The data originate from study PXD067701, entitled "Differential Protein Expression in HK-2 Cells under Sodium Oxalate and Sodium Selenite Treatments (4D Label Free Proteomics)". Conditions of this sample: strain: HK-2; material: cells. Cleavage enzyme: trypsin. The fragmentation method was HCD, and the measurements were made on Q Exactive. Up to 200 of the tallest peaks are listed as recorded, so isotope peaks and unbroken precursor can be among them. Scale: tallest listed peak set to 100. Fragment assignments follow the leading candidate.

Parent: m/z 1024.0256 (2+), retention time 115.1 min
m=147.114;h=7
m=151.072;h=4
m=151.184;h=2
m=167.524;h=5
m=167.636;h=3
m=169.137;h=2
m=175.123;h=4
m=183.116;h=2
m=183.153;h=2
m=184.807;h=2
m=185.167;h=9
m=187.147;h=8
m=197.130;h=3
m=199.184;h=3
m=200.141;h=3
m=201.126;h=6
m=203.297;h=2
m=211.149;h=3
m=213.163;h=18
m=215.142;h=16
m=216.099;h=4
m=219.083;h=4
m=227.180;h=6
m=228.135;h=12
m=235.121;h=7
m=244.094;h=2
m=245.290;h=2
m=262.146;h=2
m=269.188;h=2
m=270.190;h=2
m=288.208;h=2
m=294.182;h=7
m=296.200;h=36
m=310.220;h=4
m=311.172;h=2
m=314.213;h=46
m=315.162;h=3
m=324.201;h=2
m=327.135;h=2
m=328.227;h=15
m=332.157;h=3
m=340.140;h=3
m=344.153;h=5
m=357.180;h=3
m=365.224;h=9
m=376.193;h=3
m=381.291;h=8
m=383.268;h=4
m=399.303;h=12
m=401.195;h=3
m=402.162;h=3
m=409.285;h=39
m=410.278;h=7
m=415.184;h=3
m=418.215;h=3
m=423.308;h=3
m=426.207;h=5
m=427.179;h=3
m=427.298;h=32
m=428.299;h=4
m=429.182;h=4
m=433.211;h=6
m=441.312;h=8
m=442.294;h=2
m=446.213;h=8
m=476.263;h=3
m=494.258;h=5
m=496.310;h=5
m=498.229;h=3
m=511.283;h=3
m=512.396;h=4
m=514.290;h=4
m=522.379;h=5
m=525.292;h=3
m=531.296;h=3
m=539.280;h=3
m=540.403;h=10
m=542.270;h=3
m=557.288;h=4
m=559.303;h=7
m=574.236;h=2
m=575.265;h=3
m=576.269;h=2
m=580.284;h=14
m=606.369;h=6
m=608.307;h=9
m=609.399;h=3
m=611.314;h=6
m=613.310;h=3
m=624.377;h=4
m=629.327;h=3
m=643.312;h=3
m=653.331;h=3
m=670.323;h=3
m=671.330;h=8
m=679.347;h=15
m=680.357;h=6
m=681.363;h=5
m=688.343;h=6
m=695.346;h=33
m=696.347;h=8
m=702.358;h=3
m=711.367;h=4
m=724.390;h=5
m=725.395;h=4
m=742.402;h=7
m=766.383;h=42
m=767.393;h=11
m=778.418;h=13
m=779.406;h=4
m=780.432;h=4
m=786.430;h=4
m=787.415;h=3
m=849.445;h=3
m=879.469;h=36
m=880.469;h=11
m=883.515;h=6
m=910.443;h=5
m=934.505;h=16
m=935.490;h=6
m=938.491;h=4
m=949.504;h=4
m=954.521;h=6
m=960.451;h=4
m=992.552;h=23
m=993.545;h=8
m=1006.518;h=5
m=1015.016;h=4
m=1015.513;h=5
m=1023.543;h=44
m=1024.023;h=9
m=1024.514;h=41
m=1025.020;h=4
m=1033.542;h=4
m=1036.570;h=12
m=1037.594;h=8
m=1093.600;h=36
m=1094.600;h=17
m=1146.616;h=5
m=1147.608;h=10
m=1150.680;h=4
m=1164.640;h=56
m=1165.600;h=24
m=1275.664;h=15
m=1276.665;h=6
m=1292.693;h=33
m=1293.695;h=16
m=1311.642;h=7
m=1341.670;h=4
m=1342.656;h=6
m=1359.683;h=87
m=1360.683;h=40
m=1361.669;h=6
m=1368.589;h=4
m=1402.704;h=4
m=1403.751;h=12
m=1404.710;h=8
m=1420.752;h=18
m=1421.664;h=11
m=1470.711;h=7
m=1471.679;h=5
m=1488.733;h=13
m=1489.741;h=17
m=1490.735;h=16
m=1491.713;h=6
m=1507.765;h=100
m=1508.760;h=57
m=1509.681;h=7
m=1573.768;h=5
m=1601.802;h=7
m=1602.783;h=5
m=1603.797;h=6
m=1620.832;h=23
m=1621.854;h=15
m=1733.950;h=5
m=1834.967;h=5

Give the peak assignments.
1359.68 y13+; 1360.68 y13+ isotope; 1489.74 y14+ isotope; 1490.74 y14+ 2nd isotope; 934.51 y9+; 679.35 y6+; 580.28 y5+; 778.42 y7+; 1488.73 y14+; 1147.61 y11+; 1024.02 parent++; 446.21 b4+; 671.33 y13-H2O++; 1470.71 y14-H2O+; 147.11 y1+; 1601.80 y15+; 559.30 b5+; 1342.66 y13-NH3+; 433.21 y4+; 680.36 y6+ isotope; 688.34 b6+; 1471.68 y14-NH3+; 1015.51 parent-H2O++ isotope; 681.36 y6+ 2nd isotope; 1341.67 y13-H2O+; 1015.02 parent-H2O++; 219.08 b2+; 949.50 y18-H2O++; 429.18 b4-NH3+; 670.32 b6-H2O+; 542.27 b5-NH3+; 849.45 y16-H2O++; 418.22 a4+; 376.19 y3+; 262.15 y2+

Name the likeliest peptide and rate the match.
MSLNLEPDNVGVVVFGNDK - very strong

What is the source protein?
ATP synthase F(1) complex subunit alpha, mitochondrial (ATP5F1A, P25705), residues 105 to 123.

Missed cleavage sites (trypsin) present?
No missed sites.

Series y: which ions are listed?
y1, y2, y3, y4, y5, y6, y7, y9, y11, y13, y14 and y15.

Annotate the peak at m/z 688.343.
Peak at m/z 688.343, assigned b6+: the first 6 residues (MSLNLE), charge 1+.